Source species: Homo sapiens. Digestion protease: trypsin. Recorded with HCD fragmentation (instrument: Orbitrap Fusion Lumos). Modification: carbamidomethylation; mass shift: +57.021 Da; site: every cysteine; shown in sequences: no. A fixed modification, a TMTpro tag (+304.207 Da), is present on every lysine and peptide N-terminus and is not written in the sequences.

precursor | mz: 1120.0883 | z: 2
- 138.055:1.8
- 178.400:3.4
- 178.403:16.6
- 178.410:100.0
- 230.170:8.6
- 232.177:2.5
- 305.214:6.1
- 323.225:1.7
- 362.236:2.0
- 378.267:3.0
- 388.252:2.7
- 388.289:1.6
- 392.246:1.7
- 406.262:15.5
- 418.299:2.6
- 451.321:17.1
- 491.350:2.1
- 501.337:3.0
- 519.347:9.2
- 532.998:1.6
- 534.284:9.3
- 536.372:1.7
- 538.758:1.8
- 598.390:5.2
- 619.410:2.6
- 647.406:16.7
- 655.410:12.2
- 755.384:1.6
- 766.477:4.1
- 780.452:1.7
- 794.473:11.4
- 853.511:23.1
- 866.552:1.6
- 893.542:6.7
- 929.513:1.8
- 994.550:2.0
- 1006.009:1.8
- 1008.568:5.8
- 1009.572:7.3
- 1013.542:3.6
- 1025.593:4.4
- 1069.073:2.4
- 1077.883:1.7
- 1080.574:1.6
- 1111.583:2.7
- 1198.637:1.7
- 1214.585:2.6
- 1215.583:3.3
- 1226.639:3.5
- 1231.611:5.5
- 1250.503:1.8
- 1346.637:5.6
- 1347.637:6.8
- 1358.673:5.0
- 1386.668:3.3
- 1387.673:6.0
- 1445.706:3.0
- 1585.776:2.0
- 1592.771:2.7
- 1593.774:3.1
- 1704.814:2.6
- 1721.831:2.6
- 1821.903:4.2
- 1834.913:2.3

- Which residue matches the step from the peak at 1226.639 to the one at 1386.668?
  For a gap of 160.029, the match is cysteine (C) with carbamidomethylation, with residue mass 160.031.

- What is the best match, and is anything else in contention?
  TIQFVDW[Dioxidation]CPTGFK 90%

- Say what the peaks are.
  y(5) = 853.511, y(1) = 451.321, b(3) = 647.406, b(1) = 406.262, y(3) = 655.410, b(4) = 794.473, b(2) = 519.347, b(6) iso1 = 1009.572, y(8) iso1 = 1347.637, b(5) = 893.542, whole tag = 305.214, b(6) = 1008.568, y(8) = 1346.637, y(7) = 1231.611, y(2) = 598.390, a(8) = 1358.673, a(4) = 766.477, y(6) = 1013.542, b(7) = 1226.639, y(7)-NH3 iso1 = 1215.583, b(8) = 1386.668, y(10) iso1 = 1593.774, y(9) = 1445.706, b(2)-H2O = 501.337, a(1) = 378.267, y(10) = 1592.771, precursor-NH3²⁺ = 1111.583, a(3) = 619.410, y(7)-NH3 = 1214.585, a(2) = 491.350, a(7) = 1198.637

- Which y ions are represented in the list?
  y1, y2, y3, y5, y6, y7, y8, y9 and y10.